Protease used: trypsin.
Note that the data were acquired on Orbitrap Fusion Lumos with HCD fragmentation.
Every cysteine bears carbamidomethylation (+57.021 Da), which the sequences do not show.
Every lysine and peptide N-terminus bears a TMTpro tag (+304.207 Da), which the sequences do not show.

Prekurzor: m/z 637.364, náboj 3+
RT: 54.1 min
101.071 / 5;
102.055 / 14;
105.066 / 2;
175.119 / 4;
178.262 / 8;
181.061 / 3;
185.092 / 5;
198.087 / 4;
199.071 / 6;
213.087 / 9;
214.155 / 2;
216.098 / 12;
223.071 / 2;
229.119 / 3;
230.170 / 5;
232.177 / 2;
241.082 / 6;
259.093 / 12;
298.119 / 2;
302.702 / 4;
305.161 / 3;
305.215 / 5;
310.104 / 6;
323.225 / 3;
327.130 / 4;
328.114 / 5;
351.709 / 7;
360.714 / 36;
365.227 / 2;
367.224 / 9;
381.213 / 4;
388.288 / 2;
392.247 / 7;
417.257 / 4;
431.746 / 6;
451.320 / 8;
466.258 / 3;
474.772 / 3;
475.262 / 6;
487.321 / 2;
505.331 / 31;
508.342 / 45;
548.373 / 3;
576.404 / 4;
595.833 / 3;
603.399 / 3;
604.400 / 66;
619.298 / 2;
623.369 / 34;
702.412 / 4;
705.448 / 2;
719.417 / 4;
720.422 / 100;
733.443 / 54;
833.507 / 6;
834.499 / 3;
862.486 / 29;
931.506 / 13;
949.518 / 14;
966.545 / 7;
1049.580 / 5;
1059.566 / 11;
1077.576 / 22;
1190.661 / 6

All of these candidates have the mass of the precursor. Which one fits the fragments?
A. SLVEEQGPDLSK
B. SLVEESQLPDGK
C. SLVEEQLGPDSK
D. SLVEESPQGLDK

Selected: B, SLVEESQLPDGK. A count of matched b and y ions gives 6 for A, 15 for B, 6 for C and 7 for D.

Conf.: very strong, 99%
Fragment annotation:
101.071 imm Q
102.055 imm E
185.092 int PD-CO
198.087 int SQ-H2O
213.087 int PD
216.098 int SQ
229.119 int VE
241.082 int EE-H2O
259.093 int EE
305.215 cleaved tag
351.709 y4-H2O++
360.714 y4++
392.247 b1
417.257 y5++
451.320 y1
487.321 b2-H2O
505.331 b2
508.342 y2
576.404 a3
604.400 b3
623.369 y3
702.412 y4-H2O
705.448 a4
720.422 y4
733.443 b4
833.507 y5
862.486 b5
931.506 b6-H2O
949.518 b6
1049.580 a7
1059.566 b7-H2O
1077.576 b7
1190.661 b8